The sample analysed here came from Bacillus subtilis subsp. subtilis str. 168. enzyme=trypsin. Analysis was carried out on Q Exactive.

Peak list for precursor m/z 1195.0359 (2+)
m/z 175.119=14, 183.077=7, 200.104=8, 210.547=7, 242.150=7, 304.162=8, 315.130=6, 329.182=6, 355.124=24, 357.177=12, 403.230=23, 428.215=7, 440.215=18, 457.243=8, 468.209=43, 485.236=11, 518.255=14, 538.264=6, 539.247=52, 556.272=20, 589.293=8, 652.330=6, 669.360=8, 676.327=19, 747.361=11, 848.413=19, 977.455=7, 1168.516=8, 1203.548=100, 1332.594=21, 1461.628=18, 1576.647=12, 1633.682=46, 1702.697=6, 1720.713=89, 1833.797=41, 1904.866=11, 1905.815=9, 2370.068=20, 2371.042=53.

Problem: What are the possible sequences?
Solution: QADGLALSGDEEPEETASADVER 0.99

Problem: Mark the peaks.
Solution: {"175.12": "y1", "183.08": "b2-NH3", "200.10": "b2", "242.15": "int GLA", "304.16": "y2", "315.13": "b3", "329.18": "int ALSG", "355.12": "b4-NH3", "357.18": "int ADGL", "403.23": "y3", "457.24": "a5", "468.21": "b5-NH3", "485.24": "b5", "518.26": "y4", "538.26": "b6-H2O", "539.25": "b6-NH3", "556.27": "b6", "589.29": "y5", "652.33": "b7-NH3", "669.36": "b7", "676.33": "y6", "747.36": "y7", "848.41": "y8", "977.46": "y9", "1168.52": "b12-H2O", "1203.55": "y11", "1332.59": "y12", "1461.63": "y13", "1576.65": "y14", "1633.68": "y15", "1702.70": "y16-H2O", "1720.71": "y16", "1833.80": "y17"}

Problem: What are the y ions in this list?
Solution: y1, y2, y3, y4, y5, y6, y7, y8, y9, y11, y12, y13, y14, y15, y16 and y17.

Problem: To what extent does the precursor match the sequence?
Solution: With a calculated m/z of 1195.0355, the error comes to +0.3 ppm.